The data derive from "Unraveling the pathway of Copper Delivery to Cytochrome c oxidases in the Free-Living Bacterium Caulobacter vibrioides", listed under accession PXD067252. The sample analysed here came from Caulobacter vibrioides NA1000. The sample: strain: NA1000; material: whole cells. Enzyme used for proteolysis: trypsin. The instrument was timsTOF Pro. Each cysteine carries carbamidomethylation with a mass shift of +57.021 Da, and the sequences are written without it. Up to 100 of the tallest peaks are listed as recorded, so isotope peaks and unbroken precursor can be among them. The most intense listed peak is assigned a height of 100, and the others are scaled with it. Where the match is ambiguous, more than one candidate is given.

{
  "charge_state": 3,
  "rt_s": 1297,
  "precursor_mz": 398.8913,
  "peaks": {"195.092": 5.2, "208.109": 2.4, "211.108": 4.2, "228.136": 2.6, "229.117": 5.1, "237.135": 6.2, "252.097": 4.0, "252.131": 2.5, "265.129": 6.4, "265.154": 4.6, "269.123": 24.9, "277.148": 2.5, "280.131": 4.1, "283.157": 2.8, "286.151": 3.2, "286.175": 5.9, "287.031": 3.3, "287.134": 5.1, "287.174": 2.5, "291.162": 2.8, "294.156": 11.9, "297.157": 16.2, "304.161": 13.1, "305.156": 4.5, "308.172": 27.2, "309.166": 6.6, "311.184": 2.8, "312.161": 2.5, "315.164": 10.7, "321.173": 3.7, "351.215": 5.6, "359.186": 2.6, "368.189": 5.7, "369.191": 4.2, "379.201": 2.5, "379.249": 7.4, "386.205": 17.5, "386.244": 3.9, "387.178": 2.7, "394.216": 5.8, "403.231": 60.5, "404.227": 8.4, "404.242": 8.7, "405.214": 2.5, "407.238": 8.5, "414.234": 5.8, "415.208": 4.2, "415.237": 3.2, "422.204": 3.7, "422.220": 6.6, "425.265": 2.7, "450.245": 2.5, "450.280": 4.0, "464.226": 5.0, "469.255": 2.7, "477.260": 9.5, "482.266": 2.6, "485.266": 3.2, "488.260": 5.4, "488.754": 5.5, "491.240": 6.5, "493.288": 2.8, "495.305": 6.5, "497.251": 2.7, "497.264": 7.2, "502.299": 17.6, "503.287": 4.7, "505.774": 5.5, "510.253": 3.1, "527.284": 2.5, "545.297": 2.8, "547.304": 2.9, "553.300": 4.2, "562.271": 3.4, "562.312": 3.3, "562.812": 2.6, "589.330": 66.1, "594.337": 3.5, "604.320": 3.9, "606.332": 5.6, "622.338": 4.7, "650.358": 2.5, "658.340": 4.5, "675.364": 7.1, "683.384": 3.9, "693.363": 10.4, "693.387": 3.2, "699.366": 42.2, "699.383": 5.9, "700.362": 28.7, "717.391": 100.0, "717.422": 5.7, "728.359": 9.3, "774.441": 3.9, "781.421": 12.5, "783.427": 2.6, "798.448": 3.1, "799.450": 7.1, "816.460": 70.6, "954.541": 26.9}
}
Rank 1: ALGHVQSVVER
Confidence: 99%
PTMs: none
Calculated mass: 1193.6517 Da
Precursor error: +0.3 ppm
Intensity explained: 58%
Cleavages seen: 9 of 10
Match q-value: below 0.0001
Protein match: Beta sliding clamp (dnaN, B8GXP6)
Position in protein: 13-23
Species: Caulobacter vibrioides
Observed mass: 1193.652 Da
Labelled peaks:
304.161	y2
403.231	y3
502.299	y4
589.330	y5
717.391	y6
816.460	y7
477.260	y8++
505.774	y9++
562.312	y10++
379.201	b4
606.332	b6
693.363	b7
286.151	y2-H2O
287.134	y2-NH3
386.205	y3-NH3
485.266	y4-NH3
699.383	y6-H2O
798.448	y7-H2O
497.264	y9-NH3++
553.300	y10-H2O++
675.364	b7-H2O
774.441	b8-H2O
351.215	a4
211.108	VE-H2O internal
228.136	VQ internal
229.117	VE internal
237.135	HV internal
286.175	SVV internal
294.156	GHV internal
297.157	VQS-H2O internal
308.172	LGH internal
315.164	VQS internal
407.238	LGHV internal
414.234	VQSV internal
415.237	VQSV internal isotope
562.812	y10++ isotope